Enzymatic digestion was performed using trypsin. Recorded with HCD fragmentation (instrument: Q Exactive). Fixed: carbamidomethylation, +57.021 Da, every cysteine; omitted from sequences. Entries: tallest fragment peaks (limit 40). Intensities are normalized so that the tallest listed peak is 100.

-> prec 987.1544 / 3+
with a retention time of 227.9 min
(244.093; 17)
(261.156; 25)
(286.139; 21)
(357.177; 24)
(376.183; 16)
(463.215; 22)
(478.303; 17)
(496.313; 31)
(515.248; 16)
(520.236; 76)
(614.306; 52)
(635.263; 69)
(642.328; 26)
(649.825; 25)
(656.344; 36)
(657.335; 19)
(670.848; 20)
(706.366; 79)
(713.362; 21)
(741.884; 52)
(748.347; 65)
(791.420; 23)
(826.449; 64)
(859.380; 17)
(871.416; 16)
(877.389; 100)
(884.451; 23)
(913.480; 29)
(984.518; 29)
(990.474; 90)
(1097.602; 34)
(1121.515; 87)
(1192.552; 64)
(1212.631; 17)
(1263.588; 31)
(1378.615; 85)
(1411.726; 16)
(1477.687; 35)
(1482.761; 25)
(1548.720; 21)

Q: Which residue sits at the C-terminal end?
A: The residue is lysine (K).

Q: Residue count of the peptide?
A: The peptide is 29 residues long.

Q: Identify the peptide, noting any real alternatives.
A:
* IAPTLCGLSALDQAAVDAAMLELDGSDNK (confident, 99%)

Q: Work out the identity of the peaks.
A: 244.093 is int(DQ), 261.156 is y2, 286.139 is int(AVD), 357.177 is int(LDQ), 376.183 is y3, 463.215 is y4, 478.303 is b5-H2O, 496.313 is b5, 520.236 is y5, 635.263 is y6, 642.328 is int(PTLCGL), 656.344 is b6, 713.362 is b7, 748.347 is y7, 826.449 is b8, 859.380 is y8-H2O, 877.389 is y8, 913.480 is b9, 984.518 is b10, 990.474 is y9, 1097.602 is b11, 1121.515 is y10, 1192.552 is y11, 1212.631 is b12, 1263.588 is y12, 1378.615 is y13, 1411.726 is b14, 1477.687 is y14, 1482.761 is b15, 1548.720 is y15

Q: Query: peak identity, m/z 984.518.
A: It is b10 at m/z 984.518: the first 10 residues (IAPTLCGLSA), charge 1+.

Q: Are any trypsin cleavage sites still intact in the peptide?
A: Zero missed sites.